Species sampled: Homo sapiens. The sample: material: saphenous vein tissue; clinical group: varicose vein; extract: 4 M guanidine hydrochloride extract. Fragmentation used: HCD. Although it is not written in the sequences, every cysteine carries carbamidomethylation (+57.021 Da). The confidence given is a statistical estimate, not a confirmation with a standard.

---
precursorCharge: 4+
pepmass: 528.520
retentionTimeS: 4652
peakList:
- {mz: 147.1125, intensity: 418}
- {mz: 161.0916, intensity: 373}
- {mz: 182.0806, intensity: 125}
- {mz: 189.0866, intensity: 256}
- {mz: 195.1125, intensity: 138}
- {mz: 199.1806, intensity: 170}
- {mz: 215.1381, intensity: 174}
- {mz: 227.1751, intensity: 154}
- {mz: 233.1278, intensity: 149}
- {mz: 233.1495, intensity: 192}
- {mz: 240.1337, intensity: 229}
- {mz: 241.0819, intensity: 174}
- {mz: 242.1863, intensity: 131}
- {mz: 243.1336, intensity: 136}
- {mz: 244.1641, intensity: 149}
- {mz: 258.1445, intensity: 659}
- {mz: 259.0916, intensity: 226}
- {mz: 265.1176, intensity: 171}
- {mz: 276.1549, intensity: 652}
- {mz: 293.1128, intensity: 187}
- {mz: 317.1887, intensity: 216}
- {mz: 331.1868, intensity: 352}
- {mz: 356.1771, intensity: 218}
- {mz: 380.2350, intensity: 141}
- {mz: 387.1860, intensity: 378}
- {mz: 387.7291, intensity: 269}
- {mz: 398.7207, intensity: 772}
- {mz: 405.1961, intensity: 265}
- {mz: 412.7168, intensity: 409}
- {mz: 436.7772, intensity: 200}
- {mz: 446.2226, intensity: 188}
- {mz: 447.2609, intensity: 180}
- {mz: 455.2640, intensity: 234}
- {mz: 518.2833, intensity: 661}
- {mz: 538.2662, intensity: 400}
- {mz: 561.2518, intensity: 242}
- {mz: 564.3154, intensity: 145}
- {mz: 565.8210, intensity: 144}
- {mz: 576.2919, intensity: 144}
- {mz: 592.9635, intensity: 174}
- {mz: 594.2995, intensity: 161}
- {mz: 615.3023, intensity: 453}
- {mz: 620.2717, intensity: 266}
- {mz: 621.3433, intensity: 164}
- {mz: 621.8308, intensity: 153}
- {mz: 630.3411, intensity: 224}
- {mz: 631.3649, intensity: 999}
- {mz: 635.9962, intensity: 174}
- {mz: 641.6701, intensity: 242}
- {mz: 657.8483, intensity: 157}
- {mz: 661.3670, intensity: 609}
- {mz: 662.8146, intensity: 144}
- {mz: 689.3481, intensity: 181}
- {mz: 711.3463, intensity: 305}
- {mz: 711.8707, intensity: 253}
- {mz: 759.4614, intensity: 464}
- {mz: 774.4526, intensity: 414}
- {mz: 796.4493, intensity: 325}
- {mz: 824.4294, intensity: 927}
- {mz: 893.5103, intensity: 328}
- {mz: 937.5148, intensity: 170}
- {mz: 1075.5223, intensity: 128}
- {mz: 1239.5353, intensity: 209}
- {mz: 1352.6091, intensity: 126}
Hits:
* STKEDKYEEEIKLLEEK 0.90
Monoisotopic mass: 2110.0681 Da | Explained intensity: 56% | Bonds covered: 13 of 16 | Stretches of unproven order: S1-T2, K3-E4
Matched peaks: 147.1125 is y1 | 161.0916 is a2 | 189.0866 is b2 | 199.1806 is int LL-CO | 215.1381 is int EI-CO | 227.1751 is int LL | 241.0819 is int EE-H2O | 242.1863 is int IK | 243.1336 is int EI | 258.1445 is y2-H2O | 259.0916 is int EE | 265.1176 is int YE-CO | 276.1549 is y2 | 293.1128 is int YE | 380.2350 is y6++ | 387.1860 is y3-H2O | 405.1961 is y3 | 436.7772 is y7++ | 446.2226 is b4 | 518.2833 is y4 | 561.2518 is b5 | 565.8210 is y9++ | 620.2717 is b10++ | 621.8308 is y10-NH3++ | 630.3411 is y10++ | 631.3649 is y5 | 641.6701 is y15+++ | 689.3481 is b6 | 711.8707 is y11++ | 759.4614 is y6 | 824.4294 is y13-H2O++ | 1239.5353 is b10 | 1352.6091 is b11